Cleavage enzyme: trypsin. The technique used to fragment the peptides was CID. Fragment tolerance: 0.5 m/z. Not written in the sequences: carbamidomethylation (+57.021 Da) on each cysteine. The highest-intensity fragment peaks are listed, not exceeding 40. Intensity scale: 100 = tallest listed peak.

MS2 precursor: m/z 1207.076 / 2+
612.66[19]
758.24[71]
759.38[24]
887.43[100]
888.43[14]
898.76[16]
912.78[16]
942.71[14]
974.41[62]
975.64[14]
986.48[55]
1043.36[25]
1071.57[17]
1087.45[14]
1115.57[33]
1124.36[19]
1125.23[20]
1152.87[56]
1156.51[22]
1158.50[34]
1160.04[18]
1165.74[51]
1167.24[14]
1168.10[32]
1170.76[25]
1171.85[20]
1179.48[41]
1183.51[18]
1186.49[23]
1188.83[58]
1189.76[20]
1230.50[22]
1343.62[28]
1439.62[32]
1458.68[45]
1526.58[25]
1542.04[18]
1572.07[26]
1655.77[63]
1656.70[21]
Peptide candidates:
1) VYSSYLELDLDEVEPCLSGPK | strong, 90%
Molecular formula: C107H165N23O38S
Share of listed intensity explained: 42%
Bonds covered: 7 of 20
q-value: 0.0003
Precursor neutral mass: 2412.137 Da
Peak assignments: 758.24 = y(7), 887.43 = y(8), 986.48 = y(9), 1115.57 = y(10), 1230.50 = y(11), 1343.62 = y(12), 1458.68 = y(13), 1183.51 = b(10), 1526.58 = b(13), 1655.77 = b(14), 759.38 = y(7) 13C, 888.43 = y(8) 13C, 1656.70 = b(14) 13C